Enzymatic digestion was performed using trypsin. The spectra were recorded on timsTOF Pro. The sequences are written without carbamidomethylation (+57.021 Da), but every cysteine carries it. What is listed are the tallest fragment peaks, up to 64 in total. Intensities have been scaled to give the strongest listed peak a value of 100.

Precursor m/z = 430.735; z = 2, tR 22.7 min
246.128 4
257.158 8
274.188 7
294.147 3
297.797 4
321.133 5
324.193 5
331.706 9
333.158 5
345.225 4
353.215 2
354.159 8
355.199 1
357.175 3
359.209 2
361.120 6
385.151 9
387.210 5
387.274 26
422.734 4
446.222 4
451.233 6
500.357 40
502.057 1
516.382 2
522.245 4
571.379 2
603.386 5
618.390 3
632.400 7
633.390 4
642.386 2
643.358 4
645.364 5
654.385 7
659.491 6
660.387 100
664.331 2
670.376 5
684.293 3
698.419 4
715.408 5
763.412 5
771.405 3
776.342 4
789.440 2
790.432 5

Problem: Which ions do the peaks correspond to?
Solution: 274.188 [y2] | 387.274 [y3] | 500.357 [y4] | 660.387 [y5] | 789.440 [y6] | 361.120 [b3] | 257.158 [y2-NH3] | 643.358 [y5-NH3] | 387.210 [CII internal]

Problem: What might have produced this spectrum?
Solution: {"AECIIVR": 0.99}

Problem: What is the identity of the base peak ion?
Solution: m/z 660.387 is labelled y5, which refers to the last 5 residues (CIIVR), charge 1+.

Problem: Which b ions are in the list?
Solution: b3.